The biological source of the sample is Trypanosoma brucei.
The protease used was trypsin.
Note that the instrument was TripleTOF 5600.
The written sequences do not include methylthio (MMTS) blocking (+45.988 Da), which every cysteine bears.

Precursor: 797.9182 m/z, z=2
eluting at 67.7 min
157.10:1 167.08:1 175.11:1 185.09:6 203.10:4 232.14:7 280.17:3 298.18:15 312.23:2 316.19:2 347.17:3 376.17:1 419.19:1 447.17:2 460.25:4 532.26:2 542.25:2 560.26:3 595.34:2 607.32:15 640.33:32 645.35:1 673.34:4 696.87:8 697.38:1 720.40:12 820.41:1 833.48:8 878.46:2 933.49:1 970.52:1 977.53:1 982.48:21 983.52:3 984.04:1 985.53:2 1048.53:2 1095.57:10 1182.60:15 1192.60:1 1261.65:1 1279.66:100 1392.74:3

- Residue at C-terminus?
  R (arginine).

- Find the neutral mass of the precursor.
  Result 1593.822 Da; calc: (m/z − 1.00728) × 2.

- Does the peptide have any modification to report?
  Negative.

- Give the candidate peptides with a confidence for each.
  TTIPSLCLLFLDGR
Estimated confidence: 0.99

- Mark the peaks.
  - 185.09: b2-H2O
- 203.10: b2
- 232.14: y2
- 298.18: b3-H2O
- 316.19: b3
- 347.17: y3
- 376.17: internal-LCL
- 447.17: internal-PSLC
- 460.25: y4
- 560.26: internal-PSLCL
- 595.34: b6-H2O
- 607.32: y5
- 640.33: y11 2+
- 673.34: internal-PSLCLL
- 696.87: y12 2+
- 697.38: y12 2+ iso1
- 720.40: y6
- 833.48: y7
- 970.52: b9-H2O
- 982.48: y8
- 1095.57: y9
- 1182.60: y10
- 1261.65: y11-H2O
- 1279.66: y11
- 1392.74: y12

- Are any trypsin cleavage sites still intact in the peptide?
  No.

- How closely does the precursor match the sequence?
  -2.5 ppm, based on a calculated m/z of 797.9202.

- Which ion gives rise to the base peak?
  The m/z 1279.66 peak is y11, meaning the last 11 residues (PSLCLLFLDGR), charge 1+.

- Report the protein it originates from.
  RNA-binding protein ZC3H20 (ZC3H20, Q57XK8), residues 50 to 63.